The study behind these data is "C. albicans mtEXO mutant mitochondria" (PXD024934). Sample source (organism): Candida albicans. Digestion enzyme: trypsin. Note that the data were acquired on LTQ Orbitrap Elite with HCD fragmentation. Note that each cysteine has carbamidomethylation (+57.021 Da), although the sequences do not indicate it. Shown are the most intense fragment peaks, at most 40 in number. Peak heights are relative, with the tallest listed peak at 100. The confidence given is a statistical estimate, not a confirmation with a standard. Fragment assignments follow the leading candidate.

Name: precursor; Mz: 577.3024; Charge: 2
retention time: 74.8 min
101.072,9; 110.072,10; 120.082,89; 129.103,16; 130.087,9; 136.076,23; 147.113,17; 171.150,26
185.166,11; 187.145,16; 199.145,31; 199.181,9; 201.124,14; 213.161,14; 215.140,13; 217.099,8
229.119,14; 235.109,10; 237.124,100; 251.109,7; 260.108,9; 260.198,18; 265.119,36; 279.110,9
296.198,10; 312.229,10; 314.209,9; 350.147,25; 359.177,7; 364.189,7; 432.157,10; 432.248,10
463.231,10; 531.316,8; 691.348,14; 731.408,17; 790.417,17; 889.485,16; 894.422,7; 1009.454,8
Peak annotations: 147.113 y1 +K, 260.198 y2 +L, 432.248 y4 +GD, 531.316 y5 +V, 691.348 y6 +C, 790.417 y7 +V, 889.485 y8 +V, 265.119 b2 +TY, 364.189 b3 +V, 129.103 y1-H2O, 130.087 y1-NH3, 237.124 a2, 359.177 VVC internal, 432.157 CVGD internal, 136.076 immonium Y
Call: TYVVCVGDLK, probability 99%
Chemical formula: C51H84N12O16S | Calculated mass: 1152.5849 Da | Error: +4.6 ppm | Explained intensity: 44% | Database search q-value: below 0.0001 | Source protein: Tubulin tyrosine ligase (CAALFM_C401730CA, A0A1D8PLC3) | Protein positions: 533-542 | Organism: Candida albicans | Stretches of unproven order: T1-Y2, G7-D8